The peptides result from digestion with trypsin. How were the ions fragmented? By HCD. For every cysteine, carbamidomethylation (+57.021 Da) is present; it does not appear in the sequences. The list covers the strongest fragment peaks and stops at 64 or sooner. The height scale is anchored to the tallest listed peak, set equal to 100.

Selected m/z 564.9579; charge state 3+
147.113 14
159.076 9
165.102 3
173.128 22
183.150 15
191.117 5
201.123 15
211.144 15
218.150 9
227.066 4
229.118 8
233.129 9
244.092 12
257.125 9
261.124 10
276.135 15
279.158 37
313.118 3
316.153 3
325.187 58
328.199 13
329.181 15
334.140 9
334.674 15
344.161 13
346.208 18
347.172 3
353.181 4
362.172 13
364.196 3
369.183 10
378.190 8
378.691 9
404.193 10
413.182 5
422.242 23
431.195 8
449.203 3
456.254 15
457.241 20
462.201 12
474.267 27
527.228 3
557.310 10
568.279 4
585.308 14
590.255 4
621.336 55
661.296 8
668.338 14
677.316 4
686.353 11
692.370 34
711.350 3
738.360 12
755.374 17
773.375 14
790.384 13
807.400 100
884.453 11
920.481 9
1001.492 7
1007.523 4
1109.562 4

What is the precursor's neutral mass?
The calculation (m/z − 1.00728) × 3 returns 1691.852 Da.

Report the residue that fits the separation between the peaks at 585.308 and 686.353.
The spacing comes out at 101.045. That corresponds to threonine (T), residue mass 101.048.

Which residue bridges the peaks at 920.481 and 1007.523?
Subtraction gives 87.042, which matches the residue mass of serine (S) (87.032).

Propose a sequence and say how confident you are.
  PLNPYTSIDAFQQAK (99%)

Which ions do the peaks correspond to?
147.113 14 y1+
159.076 9 unassigned
165.102 3 unassigned
173.128 22 unassigned
183.150 15 a2+
191.117 5 unassigned
201.123 15 y2-NH3+
211.144 15 b2+
218.150 9 y2+
227.066 4 unassigned
229.118 8 internal-ID
233.129 9 internal-PY-CO
244.092 12 unassigned
257.125 9 internal-QQ
261.124 10 internal-PY
276.135 15 internal-FQ
279.158 37 unassigned
313.118 3 unassigned
316.153 3 internal-SID
325.187 58 b3+
328.199 13 y3-H2O+
329.181 15 y3-NH3+
334.140 9 internal-DAF
334.674 15 unassigned
344.161 13 internal-PYT-H2O
346.208 18 y3+
347.172 3 internal-AFQ
353.181 4 unassigned
362.172 13 internal-PYT
364.196 3 unassigned
369.183 10 unassigned
378.190 8 unassigned
378.691 9 unassigned
404.193 10 internal-FQQ
413.182 5 unassigned
422.242 23 b4+
431.195 8 unassigned
449.203 3 internal-PYTS
456.254 15 y4-H2O+
457.241 20 y4-NH3+
462.201 12 internal-DAFQ
474.267 27 y4+
527.228 3 unassigned
557.310 10 a5+
568.279 4 b5-NH3+
585.308 14 b5+
590.255 4 unassigned
621.336 55 y5+
661.296 8 unassigned
668.338 14 b6-H2O+
677.316 4 internal-PYTSID
686.353 11 b6+
692.370 34 y6+
711.350 3 unassigned
738.360 12 unassigned
755.374 17 b7-H2O+
773.375 14 b7+
790.384 13 unassigned
807.400 100 y7+
884.453 11 unassigned
920.481 9 y8+
1001.492 7 b9+
1007.523 4 y9+
1109.562 4 unassigned

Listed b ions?
b2, b3, b4, b5, b6, b7 and b9.